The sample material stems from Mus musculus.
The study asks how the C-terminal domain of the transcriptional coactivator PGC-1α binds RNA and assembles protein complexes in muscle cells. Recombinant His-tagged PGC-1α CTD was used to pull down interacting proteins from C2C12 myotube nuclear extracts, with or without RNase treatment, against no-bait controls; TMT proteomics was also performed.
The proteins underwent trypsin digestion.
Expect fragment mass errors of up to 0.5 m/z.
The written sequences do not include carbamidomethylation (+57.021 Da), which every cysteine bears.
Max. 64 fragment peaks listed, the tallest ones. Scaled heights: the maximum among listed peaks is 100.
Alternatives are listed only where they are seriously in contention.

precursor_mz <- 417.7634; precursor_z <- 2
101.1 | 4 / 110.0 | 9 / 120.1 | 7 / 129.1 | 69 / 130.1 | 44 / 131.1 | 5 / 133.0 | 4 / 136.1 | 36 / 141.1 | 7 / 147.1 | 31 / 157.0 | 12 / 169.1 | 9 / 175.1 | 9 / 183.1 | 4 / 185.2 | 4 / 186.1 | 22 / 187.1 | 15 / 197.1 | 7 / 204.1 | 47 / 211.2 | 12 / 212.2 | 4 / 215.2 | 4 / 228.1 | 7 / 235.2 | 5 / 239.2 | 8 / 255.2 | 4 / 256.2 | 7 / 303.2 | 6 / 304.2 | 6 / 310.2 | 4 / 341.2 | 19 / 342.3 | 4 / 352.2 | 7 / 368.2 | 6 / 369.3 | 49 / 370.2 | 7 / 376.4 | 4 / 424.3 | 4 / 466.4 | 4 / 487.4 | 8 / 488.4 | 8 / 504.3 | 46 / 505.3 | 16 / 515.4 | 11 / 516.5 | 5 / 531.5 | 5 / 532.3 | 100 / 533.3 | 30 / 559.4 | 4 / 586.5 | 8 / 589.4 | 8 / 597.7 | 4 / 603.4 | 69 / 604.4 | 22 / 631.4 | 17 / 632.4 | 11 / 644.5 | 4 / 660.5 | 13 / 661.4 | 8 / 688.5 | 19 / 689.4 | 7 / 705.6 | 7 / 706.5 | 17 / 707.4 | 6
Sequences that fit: {"RVIYVGK": "99%"}
Modified residues: none
Error: -0.1 ppm
Matched intensity: 52%
Cleavages seen: 5 of 6
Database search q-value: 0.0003
Protein match: Peroxisome proliferator-activated receptor gamma coactivator 1-alpha (Ppargc1a, O70343)
Protein positions: 676-682
Protein's organism: Mus musculus
Order not shown by the fragments: R1-V2
Peak assignments:
| m/z | ion |
|---|---|
| 147.1 | y1 |
| 204.1 | y2 |
| 303.2 | y3 |
| 256.2 | b2 |
| 369.3 | b3 |
| 532.3 | b4 |
| 631.4 | b5 |
| 688.5 | b6 |
| 186.1 | y2-H2O |
| 239.2 | b2-NH3 |
| 352.2 | b3-NH3 |
| 515.4 | b4-NH3 |
| 228.1 | a2 |
| 341.2 | a3 |
| 129.1 | a1 or y1-H2O |
| 136.1 | imm Y |
| 370.2 | b3 M+1 |
| 516.5 | b4-NH3 M+1 |
| 533.3 | b4 M+1 |
| 689.4 | b6 M+1 |